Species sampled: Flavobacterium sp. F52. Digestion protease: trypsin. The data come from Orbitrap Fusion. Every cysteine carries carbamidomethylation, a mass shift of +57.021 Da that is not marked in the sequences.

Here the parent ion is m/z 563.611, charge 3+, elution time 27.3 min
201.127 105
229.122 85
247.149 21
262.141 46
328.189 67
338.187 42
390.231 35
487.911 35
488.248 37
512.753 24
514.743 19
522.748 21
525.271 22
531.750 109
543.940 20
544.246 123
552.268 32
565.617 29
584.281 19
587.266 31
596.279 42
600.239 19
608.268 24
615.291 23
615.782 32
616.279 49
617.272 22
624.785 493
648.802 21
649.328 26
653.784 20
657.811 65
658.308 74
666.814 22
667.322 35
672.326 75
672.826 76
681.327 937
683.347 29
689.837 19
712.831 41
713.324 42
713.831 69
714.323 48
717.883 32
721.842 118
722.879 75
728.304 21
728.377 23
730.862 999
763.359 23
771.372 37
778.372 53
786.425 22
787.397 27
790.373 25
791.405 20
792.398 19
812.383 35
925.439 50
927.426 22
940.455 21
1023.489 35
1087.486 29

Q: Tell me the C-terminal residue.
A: Lysine, written K.

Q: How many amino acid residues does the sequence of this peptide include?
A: Peptide length = 14 residues.

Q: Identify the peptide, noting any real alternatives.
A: DIVLGEHFEQMKDK
Estimated probability: 0.99

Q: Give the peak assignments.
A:
y12²⁺: 730.86
y11²⁺: 681.33
y10²⁺: 624.79
y8²⁺: 531.75
a2: 201.13
b2: 229.12
y11-NH3²⁺: 672.83
y11-H2O²⁺: 672.33
b3: 328.19
y6: 778.37
y7: 925.44
y10-NH3²⁺: 616.28
y2: 262.14
y9²⁺: 596.28
y3: 390.23
y10-H2O²⁺: 615.78
y9-H2O²⁺: 587.27
y13²⁺: 787.40
y5: 649.33
b13-NH3²⁺: 763.36
y13³⁺: 525.27
y8-H2O²⁺: 522.75